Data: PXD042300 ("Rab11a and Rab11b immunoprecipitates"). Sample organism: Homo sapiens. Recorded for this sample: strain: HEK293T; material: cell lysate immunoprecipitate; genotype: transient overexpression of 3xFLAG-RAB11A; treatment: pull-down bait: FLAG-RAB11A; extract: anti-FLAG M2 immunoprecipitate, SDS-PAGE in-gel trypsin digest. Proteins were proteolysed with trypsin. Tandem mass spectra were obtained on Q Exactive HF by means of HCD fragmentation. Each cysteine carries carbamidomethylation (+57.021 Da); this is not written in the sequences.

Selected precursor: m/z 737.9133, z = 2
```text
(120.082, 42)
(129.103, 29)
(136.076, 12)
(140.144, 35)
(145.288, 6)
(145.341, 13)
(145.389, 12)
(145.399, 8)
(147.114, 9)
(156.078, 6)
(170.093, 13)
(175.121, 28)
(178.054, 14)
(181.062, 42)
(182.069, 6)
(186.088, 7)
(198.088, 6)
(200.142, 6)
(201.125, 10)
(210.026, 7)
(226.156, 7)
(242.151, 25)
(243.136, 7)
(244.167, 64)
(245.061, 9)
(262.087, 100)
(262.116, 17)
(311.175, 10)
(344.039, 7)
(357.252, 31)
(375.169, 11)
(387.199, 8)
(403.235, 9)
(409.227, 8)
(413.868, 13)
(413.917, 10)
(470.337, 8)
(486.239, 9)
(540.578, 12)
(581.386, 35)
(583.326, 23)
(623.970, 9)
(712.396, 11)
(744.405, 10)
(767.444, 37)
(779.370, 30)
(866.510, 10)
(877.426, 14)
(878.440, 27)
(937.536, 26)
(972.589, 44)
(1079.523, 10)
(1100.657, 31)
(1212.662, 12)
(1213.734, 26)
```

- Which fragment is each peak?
  147.114 (y1), 244.167 (y2), 357.252 (y3), 470.337 (y4), 972.589 (y8), 1100.657 (y9), 1213.734 (y10), 262.087 (b2), 375.169 (b3), 877.426 (b7), 129.103 (y1-18), 226.156 (y2-18), 198.088 (b2-64), 245.061 (b2-17), 311.175 (b3-64), 120.082 (imm. F)

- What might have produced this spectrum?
  #1 NM(+15.99)LQFNLQILPK, near certain, 99%

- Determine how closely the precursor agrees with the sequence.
  Using the theoretical m/z of 737.9080, one obtains an error of +7.2 ppm.

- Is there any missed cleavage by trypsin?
  No.